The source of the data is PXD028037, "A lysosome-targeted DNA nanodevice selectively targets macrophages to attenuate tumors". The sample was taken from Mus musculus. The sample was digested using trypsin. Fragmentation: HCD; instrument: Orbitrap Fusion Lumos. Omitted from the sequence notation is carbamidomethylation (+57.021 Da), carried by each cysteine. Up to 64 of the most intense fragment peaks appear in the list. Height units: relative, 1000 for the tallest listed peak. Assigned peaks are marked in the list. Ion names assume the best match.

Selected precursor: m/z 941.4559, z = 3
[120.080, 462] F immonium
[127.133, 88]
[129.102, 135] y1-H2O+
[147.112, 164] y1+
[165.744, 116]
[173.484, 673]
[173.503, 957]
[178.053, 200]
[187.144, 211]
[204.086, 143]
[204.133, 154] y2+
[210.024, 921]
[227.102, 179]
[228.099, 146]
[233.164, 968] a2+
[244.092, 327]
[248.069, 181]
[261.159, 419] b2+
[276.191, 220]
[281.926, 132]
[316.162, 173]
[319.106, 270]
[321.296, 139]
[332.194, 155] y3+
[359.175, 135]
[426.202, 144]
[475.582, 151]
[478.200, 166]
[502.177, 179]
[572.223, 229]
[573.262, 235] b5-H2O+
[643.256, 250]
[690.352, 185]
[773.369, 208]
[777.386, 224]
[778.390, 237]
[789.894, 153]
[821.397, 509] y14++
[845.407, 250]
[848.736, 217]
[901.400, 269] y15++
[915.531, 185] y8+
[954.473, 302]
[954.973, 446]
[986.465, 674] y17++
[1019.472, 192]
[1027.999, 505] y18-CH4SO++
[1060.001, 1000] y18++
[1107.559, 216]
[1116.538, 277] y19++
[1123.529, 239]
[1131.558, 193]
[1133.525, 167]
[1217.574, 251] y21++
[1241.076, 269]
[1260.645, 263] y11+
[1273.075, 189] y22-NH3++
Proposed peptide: FIQDSIFGLCPHM(ox)TEDNKDLIQGK
ID confidence: high, 99%
PTMs: oxidation on M13
Calculated mass: 2821.3415 Da
Precursor error: +1.5 ppm
Intensity explained: 41%
Backbone bonds with an ion: 12 of 23
From protein: Protein disulfide-isomerase A3 (Pdia3, P27773)
Location: 235-258
Neutral mass: 2821.346 Da